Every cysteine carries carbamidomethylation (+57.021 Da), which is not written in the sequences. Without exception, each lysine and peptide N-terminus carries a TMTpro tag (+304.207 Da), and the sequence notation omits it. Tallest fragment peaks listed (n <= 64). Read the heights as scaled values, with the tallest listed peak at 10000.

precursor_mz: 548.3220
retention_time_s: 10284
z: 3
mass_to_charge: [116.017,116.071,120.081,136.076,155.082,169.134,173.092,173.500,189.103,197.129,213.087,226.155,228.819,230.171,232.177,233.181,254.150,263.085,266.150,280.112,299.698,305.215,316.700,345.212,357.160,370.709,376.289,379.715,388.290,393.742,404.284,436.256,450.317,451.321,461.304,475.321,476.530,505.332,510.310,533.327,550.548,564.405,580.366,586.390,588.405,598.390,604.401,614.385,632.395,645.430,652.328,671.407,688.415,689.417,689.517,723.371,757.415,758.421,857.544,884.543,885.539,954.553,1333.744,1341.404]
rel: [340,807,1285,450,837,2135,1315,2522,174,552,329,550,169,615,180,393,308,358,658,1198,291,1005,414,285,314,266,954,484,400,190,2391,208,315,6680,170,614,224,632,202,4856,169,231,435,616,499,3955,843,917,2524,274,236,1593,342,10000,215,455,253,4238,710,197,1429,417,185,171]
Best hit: VEVGPVCFK
Estimated probability: 0.99
Modified residues: only the fixed ones | Theoretical neutral mass: 1641.9409 Da | Backbone bonds with an ion: 7 of 8 | From protein: Collagen alpha-2(I) chain (Col1a2, Q01149) | Residues: 1364-1372 | Protein's organism: Mus musculus | Order not fixed by the main ion series: P5-V6
Explained peaks:
120.081  imm F
155.082  int GP
169.134  int PV-CO
197.129  int PV
254.150  int VGP
299.698  y2(2+)
305.215  whole tag
357.160  int PVC
376.289  a1
379.715  y3(2+)
404.284  b1
451.321  y1
505.332  a2
533.327  b2
598.390  y2
604.401  a3
614.385  b3-H2O
632.395  b3
671.407  b4-H2O
689.417  b4
758.421  y3
857.544  a6
885.539  b6

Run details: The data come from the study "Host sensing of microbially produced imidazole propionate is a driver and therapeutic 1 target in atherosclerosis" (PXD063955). Sample species: Mus musculus. Proteins were digested with trypsin. Fragmentation was carried out by HCD, with Orbitrap Fusion as the instrument.